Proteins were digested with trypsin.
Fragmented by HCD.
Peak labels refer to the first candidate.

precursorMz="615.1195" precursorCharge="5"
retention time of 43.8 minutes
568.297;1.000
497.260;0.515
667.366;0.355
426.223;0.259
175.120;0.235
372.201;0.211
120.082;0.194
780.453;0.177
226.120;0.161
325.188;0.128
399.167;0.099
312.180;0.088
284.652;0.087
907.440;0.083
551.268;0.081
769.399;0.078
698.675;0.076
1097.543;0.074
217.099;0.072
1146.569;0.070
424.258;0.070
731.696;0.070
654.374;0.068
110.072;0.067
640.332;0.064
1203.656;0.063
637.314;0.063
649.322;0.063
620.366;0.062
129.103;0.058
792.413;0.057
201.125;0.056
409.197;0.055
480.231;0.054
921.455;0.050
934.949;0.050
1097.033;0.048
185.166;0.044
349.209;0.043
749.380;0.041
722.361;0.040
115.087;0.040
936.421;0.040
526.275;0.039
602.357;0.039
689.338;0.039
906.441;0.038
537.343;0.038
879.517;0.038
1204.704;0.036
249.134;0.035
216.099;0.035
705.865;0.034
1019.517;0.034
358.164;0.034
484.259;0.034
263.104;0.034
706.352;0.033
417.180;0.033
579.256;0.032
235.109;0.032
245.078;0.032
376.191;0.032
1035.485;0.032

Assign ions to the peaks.
175.120: y1; 312.180: y2; 426.223: y3; 497.260: y4; 249.134: y4++; 568.297: y5; 284.652: y5++; 667.366: y6; 780.453: y7; 879.517: y8; 602.357: y11++; 216.099: b2; 372.201: b3; 526.275: b5; 654.374: b6; 769.399: b7; 637.314: b11++; 934.949: b16++; 698.675: b18+++; 1097.033: b19++; 731.696: b19+++; 1146.569: b20++; 409.197: y3-NH3; 480.231: y4-NH3; 551.268: y5-NH3; 749.380: b13-H2O++; 226.120: internal PQ; 235.109: internal FD-CO; 245.078: internal DE; 263.104: internal FD; 325.188: internal PQV; 358.164: internal DEL; 376.191: internal LFD; 424.258: internal PQVV; 537.343: internal PQVVL; 640.332: internal PGKDEL; 110.072: Imm-H; 120.082: Imm-F; 1097.543: b19++ iso1

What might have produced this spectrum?
NTRPGKDELFDLEESHPQVVLVAANHR
Match confidence: almost certain, 99%
Also possible: n/a

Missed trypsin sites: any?
Missed cleavage count: 1; located after K6.

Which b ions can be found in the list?
b2, b3, b5, b6, b7, b11, b16, b18, b19 and b20.